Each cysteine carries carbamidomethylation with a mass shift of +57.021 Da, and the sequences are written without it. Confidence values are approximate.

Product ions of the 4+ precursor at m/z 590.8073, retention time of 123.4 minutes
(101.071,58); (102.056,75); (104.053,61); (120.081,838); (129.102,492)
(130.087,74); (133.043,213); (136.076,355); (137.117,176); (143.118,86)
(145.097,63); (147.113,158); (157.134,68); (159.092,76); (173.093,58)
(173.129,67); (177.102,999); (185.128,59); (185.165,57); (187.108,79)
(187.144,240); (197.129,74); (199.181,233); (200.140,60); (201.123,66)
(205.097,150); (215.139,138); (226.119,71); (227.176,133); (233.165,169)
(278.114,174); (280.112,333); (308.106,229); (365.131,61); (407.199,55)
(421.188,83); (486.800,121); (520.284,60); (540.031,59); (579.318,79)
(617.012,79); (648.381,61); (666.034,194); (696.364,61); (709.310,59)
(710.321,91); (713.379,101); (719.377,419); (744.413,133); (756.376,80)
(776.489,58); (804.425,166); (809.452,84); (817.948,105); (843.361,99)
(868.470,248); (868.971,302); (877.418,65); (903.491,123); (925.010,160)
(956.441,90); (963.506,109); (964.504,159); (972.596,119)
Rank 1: GFCFITFKEEEPVKKIMEK - 0.99
Chemical formula: C109H170N24O30S2 | Theoretical neutral mass: 2359.1956 Da | Mass error: +1.9 ppm
Assigned peaks:
(101.071,58) <none>; (102.056,75) <immonium E>; (104.053,61) <immonium M>; (120.081,838) <immonium F>; (129.102,492) <y1-18>
(130.087,74) <y1-17>; (133.043,213) <immonium C(cam)>; (136.076,355) <none>; (137.117,176) <none>; (143.118,86) <none>
(145.097,63) <none>; (147.113,158) <y1>; (157.134,68) <none>; (159.092,76) <none>; (173.093,58) <none>
(173.129,67) <none>; (177.102,999) <a2>; (185.128,59) <none>; (185.165,57) <none>; (187.108,79) <none>
(187.144,240) <internal IT-28>; (197.129,74) <internal PV>; (199.181,233) <none>; (200.140,60) <none>; (201.123,66) <none>
(205.097,150) <b2>; (215.139,138) <internal IT>; (226.119,71) <none>; (227.176,133) <none>; (233.165,169) <none>
(278.114,174) <none>; (280.112,333) <internal FC-28>; (308.106,229) <internal FC>; (365.131,61) <b3>; (407.199,55) <y3>
(421.188,83) <none>; (486.800,121) <y8^2>; (520.284,60) <y4>; (540.031,59) <none>; (579.318,79) <y14^3>
(617.012,79) <y15^3>; (648.381,61) <y5>; (666.034,194) <y16^3>; (696.364,61) <none>; (709.310,59) <none>
(710.321,91) <none>; (713.379,101) <none>; (719.377,419) <y17^3>; (744.413,133) <y12^2>; (756.376,80) <none>
(776.489,58) <none>; (804.425,166) <none>; (809.452,84) <none>; (817.948,105) <y13^2>; (843.361,99) <none>
(868.470,248) <y14^2>; (868.971,302) <y14^2 13C>; (877.418,65) <none>; (903.491,123) <none>; (925.010,160) <y15^2>
(956.441,90) <none>; (963.506,109) <none>; (964.504,159) <none>; (972.596,119) <y8>

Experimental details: Organism(s): Homo sapiens. Peptides were produced with trypsin as the protease. Fragmentation used: HCD.